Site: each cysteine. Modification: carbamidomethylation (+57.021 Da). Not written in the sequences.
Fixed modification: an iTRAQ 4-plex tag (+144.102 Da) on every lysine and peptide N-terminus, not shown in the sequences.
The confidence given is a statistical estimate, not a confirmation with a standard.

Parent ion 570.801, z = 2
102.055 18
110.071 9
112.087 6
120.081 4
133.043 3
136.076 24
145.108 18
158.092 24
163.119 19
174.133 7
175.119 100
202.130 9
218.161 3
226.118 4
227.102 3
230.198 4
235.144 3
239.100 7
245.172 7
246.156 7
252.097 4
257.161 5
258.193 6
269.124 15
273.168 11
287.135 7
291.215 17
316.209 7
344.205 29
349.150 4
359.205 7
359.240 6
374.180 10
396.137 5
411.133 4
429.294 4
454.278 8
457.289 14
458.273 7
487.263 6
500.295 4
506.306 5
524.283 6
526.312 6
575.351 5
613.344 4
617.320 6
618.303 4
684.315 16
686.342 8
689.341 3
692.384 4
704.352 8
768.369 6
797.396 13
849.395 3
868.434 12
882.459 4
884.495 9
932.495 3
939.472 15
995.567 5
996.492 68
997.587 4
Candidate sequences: {"GAAICSYVR": "99%"}
Mods: only the fixed ones; Monoisotopic mass: 1139.5879 Da; Backbone bonds with an ion: 7 of 8; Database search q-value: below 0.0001; From protein: Alpha-1,3/1,6-mannosyltransferase ALG2 (Alg2, Q9DBE8); Species: Mus musculus; Order taken from the database: Y7-V8
Fragment assignments:
175.119  y1
524.283  y4
684.315  y5
797.396  y6
868.434  y7
939.472  y8
202.130  b1
273.168  b2
344.205  b3
457.289  b4
617.320  b5
704.352  b6
158.092  y1-NH3
257.161  y2-NH3
686.342  b6-H2O
245.172  a2
316.209  a3
429.294  a4
411.133  internal CSY
112.087  immonium R-NH3
133.043  immonium C(cam)
136.076  immonium Y
145.108  tag ion

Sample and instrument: Sample origin: Mus musculus. Experimental condition: material: sperm; itraq mix: Cmtm4 knockout and wild type. Digest: trypsin. Instrument of acquisition: Q Exactive.